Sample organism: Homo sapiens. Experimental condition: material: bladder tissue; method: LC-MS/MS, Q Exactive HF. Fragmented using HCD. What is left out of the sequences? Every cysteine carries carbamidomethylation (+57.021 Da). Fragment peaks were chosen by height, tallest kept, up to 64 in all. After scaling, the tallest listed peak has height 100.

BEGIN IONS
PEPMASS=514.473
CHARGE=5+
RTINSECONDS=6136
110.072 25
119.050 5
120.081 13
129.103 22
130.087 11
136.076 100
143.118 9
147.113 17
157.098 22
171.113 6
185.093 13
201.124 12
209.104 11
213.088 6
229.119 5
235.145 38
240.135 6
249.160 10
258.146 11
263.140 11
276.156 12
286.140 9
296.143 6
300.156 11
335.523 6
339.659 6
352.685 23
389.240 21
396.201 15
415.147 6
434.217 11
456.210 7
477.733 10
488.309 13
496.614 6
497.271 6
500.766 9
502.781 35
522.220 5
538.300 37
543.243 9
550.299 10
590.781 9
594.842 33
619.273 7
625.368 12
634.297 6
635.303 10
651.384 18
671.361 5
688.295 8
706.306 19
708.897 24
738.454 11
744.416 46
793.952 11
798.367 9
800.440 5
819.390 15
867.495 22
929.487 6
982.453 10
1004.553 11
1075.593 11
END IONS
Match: SPDDKYIYVADILAHEIHVLEK - firm, 99%
Modifications: none | Neutral mass: 2567.329 Da | Order not fixed by the main ion series: S1-P2
Fragment annotation: Imm-Y = 136.076; y13++ = 744.416; int. YV-CO = 235.145; y9++ = 538.300; y8++ = 502.781; y10++ = 594.842; Imm-H = 110.072; y12++ = 708.897; y1-H2O+ = 129.103; y7+ = 867.495; a2+ = 157.098; y3+ = 389.240; b6+ = 706.306; y11++ = 651.384; y1+ = 147.113; b7+ = 819.390; b2+ = 185.093; y4+ = 488.309; int. DI-CO = 201.124; y2+ = 276.156; y5+ = 625.368; y8+ = 1004.553; y2-H2O+ = 258.146; y6+ = 738.454; int. ADI = 300.156; y1-NH3+ = 130.087; int. AH = 209.104; y14++ = 793.952; y9+ = 1075.593; int. YV = 263.140; b8+ = 982.453; int. VA-CO = 143.118; int. VAD = 286.140; b5+ = 543.243; b6-H2O+ = 688.295; int. PDDKY = 619.273; int. PDDK = 456.210; b11++ = 634.297; int. PD = 213.088; y8+++ = 335.523; b4+ = 415.147; y13+++ = 496.614; int. VA = 171.113; int. DDKY = 522.220; int. DI = 229.119